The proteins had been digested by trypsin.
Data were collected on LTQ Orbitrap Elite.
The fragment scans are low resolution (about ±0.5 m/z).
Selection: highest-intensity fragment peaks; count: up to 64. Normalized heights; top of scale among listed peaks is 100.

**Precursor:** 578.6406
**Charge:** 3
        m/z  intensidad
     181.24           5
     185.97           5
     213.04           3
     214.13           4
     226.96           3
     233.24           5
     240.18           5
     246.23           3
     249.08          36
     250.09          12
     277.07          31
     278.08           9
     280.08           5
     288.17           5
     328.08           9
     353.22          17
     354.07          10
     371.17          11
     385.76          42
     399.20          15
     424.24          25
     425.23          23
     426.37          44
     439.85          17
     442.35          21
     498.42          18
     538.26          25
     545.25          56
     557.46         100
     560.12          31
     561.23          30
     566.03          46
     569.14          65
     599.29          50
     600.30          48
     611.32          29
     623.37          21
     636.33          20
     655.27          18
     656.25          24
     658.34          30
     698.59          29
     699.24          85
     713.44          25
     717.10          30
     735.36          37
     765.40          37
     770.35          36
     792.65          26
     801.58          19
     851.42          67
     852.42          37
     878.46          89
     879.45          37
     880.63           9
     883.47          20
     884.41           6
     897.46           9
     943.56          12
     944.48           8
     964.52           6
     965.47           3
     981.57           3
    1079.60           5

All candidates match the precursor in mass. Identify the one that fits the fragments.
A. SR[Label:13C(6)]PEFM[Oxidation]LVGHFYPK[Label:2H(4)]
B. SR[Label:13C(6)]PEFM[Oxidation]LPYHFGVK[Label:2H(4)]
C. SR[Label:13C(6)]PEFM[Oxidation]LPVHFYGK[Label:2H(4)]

It's C: SR[Label:13C(6)]PEFM[Oxidation]LPVHFYGK[Label:2H(4)]. The b and y ions that match come to 11 for A, 10 for B and 15 for C.

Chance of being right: 0.99
Assignments: 185.97 = y3 2+, 233.24 = b2-NH3, 353.22 = y3-H2O, 371.17 = y3, 385.76 = b6 2+, 426.37 = y7 2+, 442.35 = b7 2+, 623.37 = b5, 655.27 = y5, 770.35 = b6, 792.65 = b13 2+, 851.42 = y7, 852.42 = y7 isotope, 883.47 = b7, 884.41 = b7 isotope, 964.52 = y8, 965.47 = y8 isotope, 1079.60 = b9